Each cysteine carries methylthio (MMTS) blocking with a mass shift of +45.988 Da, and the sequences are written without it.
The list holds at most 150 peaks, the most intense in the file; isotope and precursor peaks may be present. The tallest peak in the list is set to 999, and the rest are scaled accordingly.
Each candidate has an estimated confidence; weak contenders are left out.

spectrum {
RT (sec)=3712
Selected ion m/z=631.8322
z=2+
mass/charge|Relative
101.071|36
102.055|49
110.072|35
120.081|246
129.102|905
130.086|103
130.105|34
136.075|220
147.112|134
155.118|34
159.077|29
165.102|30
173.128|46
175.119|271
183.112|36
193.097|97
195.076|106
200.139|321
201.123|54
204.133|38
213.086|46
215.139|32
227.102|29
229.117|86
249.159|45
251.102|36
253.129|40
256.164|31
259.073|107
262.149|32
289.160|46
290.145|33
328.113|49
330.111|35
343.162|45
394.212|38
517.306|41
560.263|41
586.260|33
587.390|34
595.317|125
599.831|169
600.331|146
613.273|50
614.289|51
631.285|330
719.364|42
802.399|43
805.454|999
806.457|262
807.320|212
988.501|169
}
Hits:
  (pyro)-QM(ox)AKPIAYVSR, probability 0.98
Molecular formula: C56H91N15O16S; Monoisotopic mass: 1261.6489 Da; Matched intensity: 41%; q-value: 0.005; Observed mass: 1261.650 Da; Order taken from the database: Q1-M2, P5-I6, A7-V9
Matched peaks: [(101.071, "imm. Q"), (136.075, "imm. Y"), (175.119, "y1"), (195.076, "b2-CH4SO"), (259.073, "b2"), (262.149, "y2"), (289.160, "y5-H2O 2+"), (330.111, "b3"), (595.317, "y5"), (599.831, "p-CH4SO 2+"), (600.331, "p-CH4SO 2+ M+1"), (805.454, "y7"), (806.457, "y7 M+1")]

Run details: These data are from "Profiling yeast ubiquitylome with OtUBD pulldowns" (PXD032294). The sample was taken from Saccharomyces cerevisiae. Sample conditions: material: whole cell lysate, affinity pulldown eluate; medium: YPD; time: mid-exponential phase. Peptides were generated by digestion with trypsin. The peptides were measured on Q Exactive.